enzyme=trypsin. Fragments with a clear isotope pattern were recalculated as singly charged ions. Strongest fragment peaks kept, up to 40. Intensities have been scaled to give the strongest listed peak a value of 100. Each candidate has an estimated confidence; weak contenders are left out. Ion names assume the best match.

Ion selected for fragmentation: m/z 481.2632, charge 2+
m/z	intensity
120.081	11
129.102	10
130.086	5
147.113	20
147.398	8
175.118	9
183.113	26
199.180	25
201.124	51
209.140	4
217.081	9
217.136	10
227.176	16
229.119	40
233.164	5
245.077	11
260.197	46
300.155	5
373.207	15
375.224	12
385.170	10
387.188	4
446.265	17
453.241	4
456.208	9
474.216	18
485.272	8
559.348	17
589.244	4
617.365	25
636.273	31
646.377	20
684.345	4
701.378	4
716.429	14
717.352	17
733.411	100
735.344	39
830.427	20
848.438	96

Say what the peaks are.
147.113 -> y1 +K, 260.197 -> y2 +I, 375.224 -> y3 +D, 446.265 -> y4 +A, 559.348 -> y5 +L, 646.377 -> y6 +S, 733.411 -> y7 +S, 848.438 -> y8 +D, 229.119 -> b2 +LD, 129.102 -> y1-H2O, 130.086 -> y1-NH3, 830.427 -> y8-H2O, 385.170 -> b4-H2O, 201.124 -> a2, 300.155 -> int(LAD), 387.188 -> int(SLAD)

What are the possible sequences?
LDSSLADIK, high